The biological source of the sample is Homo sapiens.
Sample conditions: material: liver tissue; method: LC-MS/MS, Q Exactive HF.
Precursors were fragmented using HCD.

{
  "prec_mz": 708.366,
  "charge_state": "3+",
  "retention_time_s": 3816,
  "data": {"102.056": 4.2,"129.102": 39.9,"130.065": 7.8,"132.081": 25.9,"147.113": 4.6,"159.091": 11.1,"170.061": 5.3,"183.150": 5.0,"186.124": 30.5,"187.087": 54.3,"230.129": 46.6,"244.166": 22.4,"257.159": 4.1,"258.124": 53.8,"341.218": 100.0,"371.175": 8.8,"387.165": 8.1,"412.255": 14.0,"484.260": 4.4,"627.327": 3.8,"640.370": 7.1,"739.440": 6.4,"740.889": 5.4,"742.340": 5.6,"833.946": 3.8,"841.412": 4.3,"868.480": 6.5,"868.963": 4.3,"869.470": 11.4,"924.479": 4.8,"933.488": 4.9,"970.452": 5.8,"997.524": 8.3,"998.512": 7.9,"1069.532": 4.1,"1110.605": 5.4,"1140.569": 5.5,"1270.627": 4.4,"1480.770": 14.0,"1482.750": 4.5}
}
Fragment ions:
- y3, 341.22
- b2, 258.12
- a2, 230.13
- y1-H2O, 129.10
- GK internal, 186.12
- y2, 244.17
- y13, 1480.77
- y4, 412.26
- imm(W), 159.09
- PLC[Carbamidomethyl] internal, 371.18
- y9, 997.52
- b3, 387.17
- y6, 640.37
- y8, 868.48
- y7, 739.44
- PLC[Carbamidomethyl]IEE internal, 742.34
- y13++, 740.89
- y10, 1110.61
- y17++, 933.49
- y17-H2O++, 924.48
- y1, 147.11
- y11, 1270.63
- PLC[Carbamidomethyl]I internal, 484.26
- y16++, 868.96
- imm(E), 102.06
- AGK internal, 257.16
Candidate: AWEAGKPLC[Carbamidomethyl]IEEVEVAPPK
Confidence: 0.99
PTMs: carbamidomethylation on C9 | Formula: C96H151N23O29S | Cleavages seen: 13 of 18 | Residues whose order the peaks leave open: A1-W2, A4-K6, P7-L8, E14-V15